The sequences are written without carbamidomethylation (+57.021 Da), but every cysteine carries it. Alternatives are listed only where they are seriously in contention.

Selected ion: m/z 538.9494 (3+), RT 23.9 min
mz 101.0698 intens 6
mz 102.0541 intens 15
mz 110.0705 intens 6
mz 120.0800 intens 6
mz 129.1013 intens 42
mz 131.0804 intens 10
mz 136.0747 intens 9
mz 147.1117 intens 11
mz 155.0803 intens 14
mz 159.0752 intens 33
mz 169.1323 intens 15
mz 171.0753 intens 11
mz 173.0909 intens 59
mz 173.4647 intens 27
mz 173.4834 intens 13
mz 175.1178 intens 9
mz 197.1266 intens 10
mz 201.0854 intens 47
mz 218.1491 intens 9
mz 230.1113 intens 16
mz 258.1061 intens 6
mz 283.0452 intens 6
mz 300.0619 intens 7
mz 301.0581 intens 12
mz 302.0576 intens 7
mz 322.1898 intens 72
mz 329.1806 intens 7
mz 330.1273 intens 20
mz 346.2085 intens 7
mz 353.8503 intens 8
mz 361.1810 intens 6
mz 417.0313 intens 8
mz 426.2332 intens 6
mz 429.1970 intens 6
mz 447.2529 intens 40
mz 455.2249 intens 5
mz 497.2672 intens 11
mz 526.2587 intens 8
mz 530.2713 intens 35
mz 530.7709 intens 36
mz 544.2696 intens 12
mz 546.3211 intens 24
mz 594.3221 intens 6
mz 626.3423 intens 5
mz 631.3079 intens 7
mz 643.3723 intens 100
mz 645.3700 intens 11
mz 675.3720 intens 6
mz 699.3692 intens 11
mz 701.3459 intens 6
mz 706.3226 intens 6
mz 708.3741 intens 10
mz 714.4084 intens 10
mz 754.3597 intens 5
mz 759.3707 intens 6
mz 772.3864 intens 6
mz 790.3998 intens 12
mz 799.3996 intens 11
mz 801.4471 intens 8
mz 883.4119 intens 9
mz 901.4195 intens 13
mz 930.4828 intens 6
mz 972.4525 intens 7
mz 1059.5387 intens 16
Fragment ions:
imm(Q) 101.0698
imm(E) 102.0541
y1-H2O 129.1013
int. SA-CO 131.0804
y1 147.1117
int. SA 159.0752
int. PV-CO 169.1323
a2 173.0909
int. PV 197.1266
b2 201.0854
y2 218.1491
int. TQ 230.1113
int. QE 258.1061
y6²⁺ 322.1898
y3-NH3 329.1806
b3 330.1273
y3 346.2085
int. PVTQ 426.2332
b4 429.1970
y4 447.2529
int. PVTQA 497.2672
y5 546.3211
y6-NH3 626.3423
y6 643.3723
y7 714.4084
y8 801.4471
b8-H2O 883.4119
b8 901.4195
y9 930.4828
b9 972.4525
Likeliest peptide: AEEVKQESAPVTQAK
Confidence in the match: 0.99
Could also be: none found
Mods: none; Calculated mass: 1613.8261 Da; Mass error: +0.2 ppm; Share of listed intensity explained: 63%; Bond coverage: 12 of 14; Precursor neutral mass: 1613.826 Da; Order not shown by the fragments: A1-E2, K5-Q6

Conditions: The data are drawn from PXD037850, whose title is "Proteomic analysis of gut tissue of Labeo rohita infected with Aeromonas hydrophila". Source organism: Labeo rohita. The sample: material: intestine tissue; treatment: vehicle (PBS injection); time: 48 hours post infection. The protein sample was treated with trypsin for digestion. Instrument and fragmentation method: Orbitrap Fusion, HCD.